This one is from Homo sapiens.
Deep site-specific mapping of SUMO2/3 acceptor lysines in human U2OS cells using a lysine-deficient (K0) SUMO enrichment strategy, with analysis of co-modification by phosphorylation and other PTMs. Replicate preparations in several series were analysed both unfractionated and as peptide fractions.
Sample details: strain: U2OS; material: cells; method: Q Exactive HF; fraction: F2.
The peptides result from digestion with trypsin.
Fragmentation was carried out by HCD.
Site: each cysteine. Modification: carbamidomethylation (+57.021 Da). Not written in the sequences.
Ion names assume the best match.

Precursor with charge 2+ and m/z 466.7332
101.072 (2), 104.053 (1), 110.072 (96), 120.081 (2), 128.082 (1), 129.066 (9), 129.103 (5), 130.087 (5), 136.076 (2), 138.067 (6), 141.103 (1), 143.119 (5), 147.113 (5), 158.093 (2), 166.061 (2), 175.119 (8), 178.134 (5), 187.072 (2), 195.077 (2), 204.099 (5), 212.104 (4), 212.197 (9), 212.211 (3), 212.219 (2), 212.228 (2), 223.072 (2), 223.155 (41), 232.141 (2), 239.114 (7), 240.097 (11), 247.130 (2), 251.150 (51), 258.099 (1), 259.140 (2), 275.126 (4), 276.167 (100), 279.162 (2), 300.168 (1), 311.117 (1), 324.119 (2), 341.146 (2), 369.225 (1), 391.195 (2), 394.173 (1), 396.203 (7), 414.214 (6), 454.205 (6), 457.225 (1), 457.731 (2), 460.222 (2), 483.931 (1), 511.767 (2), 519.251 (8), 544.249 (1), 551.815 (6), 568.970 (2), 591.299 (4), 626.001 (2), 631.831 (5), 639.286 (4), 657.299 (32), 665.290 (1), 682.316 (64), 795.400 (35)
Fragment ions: y1 at 175.119 | y2 at 276.167 | y3 at 391.195 | y4 at 519.251 | y5 at 682.316 | y6 at 795.400 | b2 at 251.150 | b3 at 414.214 | b5 at 657.299 | y1-NH3 at 158.093 | y2-NH3 at 259.140 | y5-NH3 at 665.290 | b3-H2O at 396.203 | b5-H2O at 639.286 | a2 at 223.155 | precursor-H2O^2 at 457.731 | immonium Q at 101.072 | immonium H at 110.072 | immonium Y at 136.076
Call: HLYQN[+0.9840]TR, very strong
Mods: deamidation on N5
Theoretical neutral mass: 931.4512 Da
Intensity explained: 76%
Cleavages seen: 6 of 6
From protein: Zinc finger and BTB domain-containing protein 1 (ZBTB1, Q9Y2K1)
Residues: 242-248
Precursor neutral mass: 931.452 Da
Residues whose order the peaks leave open: none